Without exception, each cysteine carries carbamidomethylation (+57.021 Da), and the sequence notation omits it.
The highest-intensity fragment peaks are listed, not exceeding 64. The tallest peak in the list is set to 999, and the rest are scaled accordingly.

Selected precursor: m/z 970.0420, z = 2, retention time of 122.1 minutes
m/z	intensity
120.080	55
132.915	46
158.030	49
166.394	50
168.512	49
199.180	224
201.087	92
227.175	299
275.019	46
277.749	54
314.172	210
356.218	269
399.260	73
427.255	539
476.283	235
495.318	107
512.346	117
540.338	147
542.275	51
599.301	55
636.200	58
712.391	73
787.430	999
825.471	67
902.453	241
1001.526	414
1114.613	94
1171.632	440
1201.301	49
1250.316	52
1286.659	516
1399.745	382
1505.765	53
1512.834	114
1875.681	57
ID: LLEAILDGIVDPVDSTLR (prob. 99%)
Modifications: none | Elemental formula: C86H147N21O29 | Theoretical neutral mass: 1938.0674 Da | Mass error: +1.1 ppm | Protein match: DNA-dependent protein kinase catalytic subunit (PRKDC, P78527) | Protein positions: 1009-1026 | Specificity: one end was not made by the enzyme | Residues whose order the peaks leave open: P12-D14, S15-R18
Fragment matches:
199.180 → a2
201.087 → internal-EA
227.175 → b2
314.172 → internal-LEA
356.218 → b3
399.260 → a4
427.255 → b4
476.283 → y4
512.346 → a5
540.338 → b5
787.430 → y7
825.471 → b8
902.453 → y8
1001.526 → y9
1114.613 → y10
1171.632 → y11
1286.659 → y12
1399.745 → y13
1512.834 → y14

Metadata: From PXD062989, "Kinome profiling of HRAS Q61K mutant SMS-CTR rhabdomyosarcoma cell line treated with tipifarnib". Sample species: Homo sapiens. Experimental condition: strain: SMS-CTR; material: rhabdomyosarcoma cell line; genotype: HRAS Q61K mutant; extract: multiplexed kinase inhibitor bead enrichment. Protein digestion was performed with trypsin. Acquisition details: instrument Q Exactive HF, fragmentation HCD.